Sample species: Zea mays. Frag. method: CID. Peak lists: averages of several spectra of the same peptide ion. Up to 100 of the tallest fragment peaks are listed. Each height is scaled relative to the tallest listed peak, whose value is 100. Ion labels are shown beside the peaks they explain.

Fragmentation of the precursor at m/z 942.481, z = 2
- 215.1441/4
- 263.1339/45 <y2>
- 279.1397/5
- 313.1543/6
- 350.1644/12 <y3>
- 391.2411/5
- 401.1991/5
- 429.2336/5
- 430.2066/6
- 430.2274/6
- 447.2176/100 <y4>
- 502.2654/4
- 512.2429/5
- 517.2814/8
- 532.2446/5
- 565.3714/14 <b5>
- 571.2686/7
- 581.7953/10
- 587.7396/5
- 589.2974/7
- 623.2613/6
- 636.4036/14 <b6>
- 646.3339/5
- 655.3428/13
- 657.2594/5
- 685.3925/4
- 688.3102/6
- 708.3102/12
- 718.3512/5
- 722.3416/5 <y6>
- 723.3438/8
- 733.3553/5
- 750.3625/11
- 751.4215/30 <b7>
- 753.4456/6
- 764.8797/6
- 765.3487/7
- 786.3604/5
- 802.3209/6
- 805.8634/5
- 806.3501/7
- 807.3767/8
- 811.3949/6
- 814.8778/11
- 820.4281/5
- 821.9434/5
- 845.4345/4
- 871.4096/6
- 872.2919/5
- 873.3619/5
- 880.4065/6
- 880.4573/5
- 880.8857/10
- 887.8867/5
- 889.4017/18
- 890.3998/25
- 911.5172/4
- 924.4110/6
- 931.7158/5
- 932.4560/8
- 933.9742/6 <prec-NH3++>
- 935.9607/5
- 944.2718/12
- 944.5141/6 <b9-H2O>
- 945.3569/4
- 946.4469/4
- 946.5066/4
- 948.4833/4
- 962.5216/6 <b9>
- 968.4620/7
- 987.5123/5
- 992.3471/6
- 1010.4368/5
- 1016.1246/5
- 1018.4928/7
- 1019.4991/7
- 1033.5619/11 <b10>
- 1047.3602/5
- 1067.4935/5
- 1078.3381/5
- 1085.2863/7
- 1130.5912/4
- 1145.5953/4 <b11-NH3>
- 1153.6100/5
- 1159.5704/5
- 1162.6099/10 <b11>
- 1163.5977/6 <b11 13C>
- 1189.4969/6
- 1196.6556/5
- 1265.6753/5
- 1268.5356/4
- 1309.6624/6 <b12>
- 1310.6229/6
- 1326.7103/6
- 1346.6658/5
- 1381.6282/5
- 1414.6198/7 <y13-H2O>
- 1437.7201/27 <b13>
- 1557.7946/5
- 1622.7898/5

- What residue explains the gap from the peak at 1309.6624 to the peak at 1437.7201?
  It works out to 128.0577, which fits glutamine (Q) (residue mass 128.0586).

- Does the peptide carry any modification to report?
  No, none.

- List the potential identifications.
  LPQLIADPNAEFQPSPF
Certainty: confident

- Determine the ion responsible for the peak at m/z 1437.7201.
  m/z 1437.7201, ion b13, the first 13 residues (LPQLIADPNAEFQ), charge 1+.